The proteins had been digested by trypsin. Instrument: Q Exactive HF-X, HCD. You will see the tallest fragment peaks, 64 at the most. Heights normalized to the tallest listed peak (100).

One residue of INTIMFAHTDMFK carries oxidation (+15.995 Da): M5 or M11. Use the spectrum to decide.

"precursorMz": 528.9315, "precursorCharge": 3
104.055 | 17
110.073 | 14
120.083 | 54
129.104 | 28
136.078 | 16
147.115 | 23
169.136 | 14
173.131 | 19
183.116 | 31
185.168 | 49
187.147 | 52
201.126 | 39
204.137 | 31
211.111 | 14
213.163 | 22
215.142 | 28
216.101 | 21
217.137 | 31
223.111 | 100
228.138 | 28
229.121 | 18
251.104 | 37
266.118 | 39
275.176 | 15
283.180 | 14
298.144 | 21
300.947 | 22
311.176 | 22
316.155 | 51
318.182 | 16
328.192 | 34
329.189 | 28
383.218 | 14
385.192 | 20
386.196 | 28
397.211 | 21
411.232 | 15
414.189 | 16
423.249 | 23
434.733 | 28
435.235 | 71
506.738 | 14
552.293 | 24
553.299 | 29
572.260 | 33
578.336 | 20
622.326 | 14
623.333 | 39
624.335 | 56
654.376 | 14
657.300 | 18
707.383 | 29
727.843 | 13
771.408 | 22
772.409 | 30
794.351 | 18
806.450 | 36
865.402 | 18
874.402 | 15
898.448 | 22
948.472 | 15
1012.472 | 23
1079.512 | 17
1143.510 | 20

Fits M11, not M5: y5 at 657.300, y7 at 865.402 and y8 at 1012.472. The modified site is M11, giving INTIMFAHTDM(ox)FK.

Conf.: almost certain
Annotated peaks: y1 at 147.115; y5 at 657.300; y7 at 865.402; y8 at 1012.472; y8++ at 506.738; y9 at 1143.510; y9++ at 572.260; b2 at 228.138; b3 at 329.189; y1-H2O at 129.104; y8-CH4SO at 948.472; y9-CH4SO at 1079.512; y12-NH3++ at 727.843; b2-NH3 at 211.111; b3-H2O at 311.176; imm. M at 104.055; imm. H at 110.073; imm. F at 120.083
Looks chimeric with: SYVEFLNGK, charge 2, m/z 528.78; its peaks: y2 at 204.137; b2 at 251.104; y3 at 318.182; y5 at 578.336; y6 at 707.383; y7 at 806.450